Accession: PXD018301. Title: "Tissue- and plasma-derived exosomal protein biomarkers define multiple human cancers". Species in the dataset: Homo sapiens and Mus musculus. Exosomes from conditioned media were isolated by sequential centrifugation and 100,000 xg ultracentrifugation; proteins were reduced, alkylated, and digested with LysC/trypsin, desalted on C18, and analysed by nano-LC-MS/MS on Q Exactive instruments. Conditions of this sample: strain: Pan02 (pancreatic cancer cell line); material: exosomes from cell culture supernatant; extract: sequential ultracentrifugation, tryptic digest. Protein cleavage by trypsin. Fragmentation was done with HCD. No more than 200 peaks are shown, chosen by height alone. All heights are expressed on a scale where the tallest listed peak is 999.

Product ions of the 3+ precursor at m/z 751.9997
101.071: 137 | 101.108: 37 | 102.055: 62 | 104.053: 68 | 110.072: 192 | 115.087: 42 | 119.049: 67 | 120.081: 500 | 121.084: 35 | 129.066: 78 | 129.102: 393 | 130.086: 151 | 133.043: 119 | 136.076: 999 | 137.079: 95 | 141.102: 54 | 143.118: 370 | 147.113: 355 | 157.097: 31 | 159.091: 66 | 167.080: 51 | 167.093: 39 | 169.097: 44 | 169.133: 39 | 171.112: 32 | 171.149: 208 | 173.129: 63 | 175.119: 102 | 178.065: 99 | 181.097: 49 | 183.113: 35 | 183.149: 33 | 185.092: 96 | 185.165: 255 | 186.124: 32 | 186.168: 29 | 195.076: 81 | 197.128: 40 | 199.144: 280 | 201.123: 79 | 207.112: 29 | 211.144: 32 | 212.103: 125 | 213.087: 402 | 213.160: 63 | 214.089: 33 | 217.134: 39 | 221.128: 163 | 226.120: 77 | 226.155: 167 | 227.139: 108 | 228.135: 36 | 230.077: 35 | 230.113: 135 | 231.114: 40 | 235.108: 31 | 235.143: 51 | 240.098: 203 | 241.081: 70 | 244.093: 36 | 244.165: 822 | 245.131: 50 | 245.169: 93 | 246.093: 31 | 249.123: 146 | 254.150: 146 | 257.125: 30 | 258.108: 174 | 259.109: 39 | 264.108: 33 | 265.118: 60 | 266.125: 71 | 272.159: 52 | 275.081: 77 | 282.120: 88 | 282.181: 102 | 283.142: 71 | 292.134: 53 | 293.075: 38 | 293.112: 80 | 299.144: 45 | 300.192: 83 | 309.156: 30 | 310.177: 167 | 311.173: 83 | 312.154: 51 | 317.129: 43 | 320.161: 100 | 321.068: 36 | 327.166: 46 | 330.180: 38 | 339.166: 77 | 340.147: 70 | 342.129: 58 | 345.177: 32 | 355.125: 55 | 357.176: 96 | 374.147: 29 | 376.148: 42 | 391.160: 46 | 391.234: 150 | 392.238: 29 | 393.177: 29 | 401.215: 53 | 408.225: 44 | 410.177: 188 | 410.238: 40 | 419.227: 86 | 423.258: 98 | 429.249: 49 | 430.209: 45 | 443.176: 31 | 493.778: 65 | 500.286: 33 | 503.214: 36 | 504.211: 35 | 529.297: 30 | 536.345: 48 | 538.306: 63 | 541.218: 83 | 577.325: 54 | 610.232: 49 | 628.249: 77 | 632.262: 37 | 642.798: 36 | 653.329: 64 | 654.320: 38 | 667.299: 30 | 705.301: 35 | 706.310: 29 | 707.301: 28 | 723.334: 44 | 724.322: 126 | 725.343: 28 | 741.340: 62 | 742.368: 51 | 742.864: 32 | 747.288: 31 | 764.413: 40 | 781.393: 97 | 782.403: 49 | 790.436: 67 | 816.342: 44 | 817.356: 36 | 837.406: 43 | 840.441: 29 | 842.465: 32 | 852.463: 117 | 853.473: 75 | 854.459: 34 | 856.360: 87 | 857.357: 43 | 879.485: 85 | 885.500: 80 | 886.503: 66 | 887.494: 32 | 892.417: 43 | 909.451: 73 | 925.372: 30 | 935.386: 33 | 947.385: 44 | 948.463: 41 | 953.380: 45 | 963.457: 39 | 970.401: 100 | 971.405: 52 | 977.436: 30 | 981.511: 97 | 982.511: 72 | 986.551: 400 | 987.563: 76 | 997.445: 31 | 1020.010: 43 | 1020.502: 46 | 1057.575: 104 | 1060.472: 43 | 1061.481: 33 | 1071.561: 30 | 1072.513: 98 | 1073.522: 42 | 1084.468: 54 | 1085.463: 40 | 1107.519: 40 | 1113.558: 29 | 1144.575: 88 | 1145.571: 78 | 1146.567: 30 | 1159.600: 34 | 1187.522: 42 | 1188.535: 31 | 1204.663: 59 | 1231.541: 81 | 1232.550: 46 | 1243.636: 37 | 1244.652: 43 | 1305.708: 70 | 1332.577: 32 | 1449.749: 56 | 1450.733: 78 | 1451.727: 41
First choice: GSHQMSLDNPDYQQDFFPK (high)
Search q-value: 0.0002; Organism: Mus musculus; Neutral mass: 2252.977 Da; Residues the ladder does not order: G1-H3
Peak annotations:
m/z 147.113: y(1)+ +K
m/z 244.165: y(2)+ +P
m/z 391.234: y(3)+ +F
m/z 538.306: y(4)+ +F
m/z 653.329: y(5)+ +D
m/z 327.166: y(5)++
m/z 781.393: y(6)+ +Q
m/z 909.451: y(7)+ +Q
m/z 1072.513: y(8)+ +Y
m/z 1187.522: y(9)+ +D
m/z 642.798: y(10)++ +P
m/z 282.120: b(3)+ +GSH
m/z 410.177: b(4)+ +Q
m/z 541.218: b(5)+ +M
m/z 628.249: b(6)+ +S
m/z 741.340: b(7)+ +L
m/z 856.360: b(8)+ +D
m/z 970.401: b(9)+ +N
m/z 129.102: y(1)-H2O+
m/z 130.086: y(1)-NH3+
m/z 226.155: y(2)-H2O+
m/z 227.139: y(2)-NH3+
m/z 892.417: y(7)-NH3+
m/z 264.108: b(3)-H2O+
m/z 610.232: b(6)-H2O+
m/z 723.334: b(7)-H2O+
m/z 953.380: b(9)-NH3+
m/z 376.148: internal PDY
m/z 391.160: internal QDF
m/z 504.211: internal PDYQ
m/z 101.071: Imm-Q
m/z 101.108: Imm-K
m/z 104.053: Imm-M
m/z 110.072: Imm-H
m/z 120.081: Imm-F
m/z 136.076: Imm-Y
m/z 121.084: Imm-F 13C
m/z 137.079: Imm-Y 13C
m/z 245.169: y(2)+ 13C
m/z 392.238: y(3)+ 13C
m/z 782.403: y(6)+ 13C
m/z 857.357: b(8)+ 13C
m/z 971.405: b(9)+ 13C
m/z 1073.522: y(8)+ 13C
m/z 1188.535: y(9)+ 13C